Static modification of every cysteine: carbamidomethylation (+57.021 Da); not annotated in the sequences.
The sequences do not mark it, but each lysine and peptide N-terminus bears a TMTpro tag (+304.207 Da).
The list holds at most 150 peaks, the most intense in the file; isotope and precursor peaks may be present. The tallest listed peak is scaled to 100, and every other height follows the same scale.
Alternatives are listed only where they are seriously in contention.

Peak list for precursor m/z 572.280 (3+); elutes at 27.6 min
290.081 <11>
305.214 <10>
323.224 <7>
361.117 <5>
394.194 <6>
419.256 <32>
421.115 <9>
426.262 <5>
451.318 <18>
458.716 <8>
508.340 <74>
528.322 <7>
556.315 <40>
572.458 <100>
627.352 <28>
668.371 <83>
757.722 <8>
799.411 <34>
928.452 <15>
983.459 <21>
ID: NHACEMCGK (prob. 99%)
PTMs: only the fixed ones | Elemental formula: C57[13C]14H117N17[15N]4O21S3 | Bonds covered: 8 of 8
Labelled peaks:
mz,ion
290.08,internal CE
305.21,intact tag
361.12,internal ACE
394.19,b4(2+)
419.26,b1
451.32,y1
458.72,b5(2+)
508.34,y2
528.32,a2
556.32,b2
627.35,b3
668.37,y3
799.41,y4
928.45,y5

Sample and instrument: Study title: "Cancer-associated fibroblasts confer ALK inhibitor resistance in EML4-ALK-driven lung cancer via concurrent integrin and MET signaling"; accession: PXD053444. Origin (species): Homo sapiens. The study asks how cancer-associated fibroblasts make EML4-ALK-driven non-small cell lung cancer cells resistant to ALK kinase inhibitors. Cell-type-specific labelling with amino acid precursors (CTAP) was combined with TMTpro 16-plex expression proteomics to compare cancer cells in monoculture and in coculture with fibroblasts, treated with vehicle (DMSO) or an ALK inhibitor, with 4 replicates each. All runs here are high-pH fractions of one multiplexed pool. Sample conditions: run type: fraction series; extract: whole proteome (no phospho-enrichment); tmt channels: vehicle (DMSO) or ALK inhibitor (AL1), monoculture or coculture with fibroblasts, 4 replicates each; fraction: 12. enzyme=trypsin. The instrument was Q Exactive.